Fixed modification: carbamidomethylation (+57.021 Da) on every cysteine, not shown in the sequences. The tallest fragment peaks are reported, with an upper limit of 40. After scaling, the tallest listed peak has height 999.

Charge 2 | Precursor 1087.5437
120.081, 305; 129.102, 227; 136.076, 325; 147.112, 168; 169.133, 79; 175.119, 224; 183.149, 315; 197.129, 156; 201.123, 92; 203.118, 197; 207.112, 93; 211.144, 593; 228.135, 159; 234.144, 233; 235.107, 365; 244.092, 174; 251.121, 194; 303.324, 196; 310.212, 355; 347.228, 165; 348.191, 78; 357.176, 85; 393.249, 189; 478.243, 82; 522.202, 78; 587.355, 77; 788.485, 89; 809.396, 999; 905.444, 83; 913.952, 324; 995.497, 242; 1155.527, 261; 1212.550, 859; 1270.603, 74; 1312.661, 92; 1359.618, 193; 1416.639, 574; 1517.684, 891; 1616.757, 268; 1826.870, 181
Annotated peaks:
- y(4), 478.243
- y(7) +PAY, 809.396
- y(9) +SV, 995.497
- y(10) +C, 1155.527
- y(11) +G, 1212.550
- y(12) +F, 1359.618
- y(13) +G, 1416.639
- y(14) +T, 1517.684
- y(15) +V, 1616.757
- y(17)^2 +PL, 913.952
- b(2) +SF, 235.107
- b(3) +I, 348.191
- y(17)-17^2, 905.444
- a(2), 207.112
- int(VP-28), 169.133
- int(IP-28), 183.149
- int(VP), 197.129
- int(VT), 201.123
- int(IP), 211.144
- int(PLV), 310.212
- immonium F, 120.081
- immonium Y, 136.076
What it could be:
- SFIPLVTGFGCSVPAYM[Oxidation]AAR[Methyl] - 0.35
Precursor neutral mass: 2173.073 Da

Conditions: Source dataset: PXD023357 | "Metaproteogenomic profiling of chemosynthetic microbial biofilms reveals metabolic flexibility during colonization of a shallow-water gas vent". Conditions of this sample: organism: microbial mat metagenome (Epsilon- and Gammaproteobacteria); material: filamentous microbial biofilm; setting: shallow-water marine gas vent, about 3 m depth; extract: total protein, Laemmli buffer and urea, in-gel trypsin digest; method: label-free nanoLC-MS/MS, C18, Q Exactive HF, data-dependent acquisition. Proteins were subjected to digestion with trypsin.